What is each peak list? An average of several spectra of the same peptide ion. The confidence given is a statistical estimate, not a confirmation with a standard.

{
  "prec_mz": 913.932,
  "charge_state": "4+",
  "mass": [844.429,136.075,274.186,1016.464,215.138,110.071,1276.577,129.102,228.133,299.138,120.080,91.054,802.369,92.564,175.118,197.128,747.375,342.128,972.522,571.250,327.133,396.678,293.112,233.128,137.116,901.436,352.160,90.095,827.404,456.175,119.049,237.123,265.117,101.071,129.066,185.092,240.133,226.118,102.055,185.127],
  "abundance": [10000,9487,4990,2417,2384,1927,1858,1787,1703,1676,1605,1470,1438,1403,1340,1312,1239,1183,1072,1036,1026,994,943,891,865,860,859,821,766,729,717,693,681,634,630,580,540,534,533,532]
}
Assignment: E(-18.01)IPDEVHVDPYLCTYYYEINNQKPPFNDVR, good
Chemical formula: C167H238N40O51S
Share of listed intensity explained: 79%
Protein match: Periplasmic oligopeptide-binding protein OppA (oppA, P23843)
Protein's organism: Escherichia coli
Residues the ladder does not order: E1-H7, P10-Y11, L12-Q22, P25-D28
Annotated peaks:
m/z 175.118: y1 +R
m/z 274.186: y2 +V
m/z 747.375: y6
m/z 844.429: y7 +P
m/z 972.522: y8 +K
m/z 802.369: b7
m/z 901.436: b8 +V
m/z 1016.464: b9 +D
m/z 1276.577: b11 +PY
m/z 827.404: y7-NH3
m/z 197.128: a2
m/z 228.133: internal IN
m/z 237.123: internal TY-CO
m/z 265.117: internal TY
m/z 293.112: internal YE
m/z 299.138: internal YY-CO
m/z 327.133: internal YY
m/z 342.128: internal PDE
m/z 352.160: internal HVD
m/z 456.175: internal YYE
m/z 571.250: internal PPFND
m/z 101.071: imm Q
m/z 102.055: imm E
m/z 110.071: imm H
m/z 120.080: imm F
m/z 136.075: imm Y

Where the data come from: The sample was taken from Escherichia coli. Frag. method: HCD.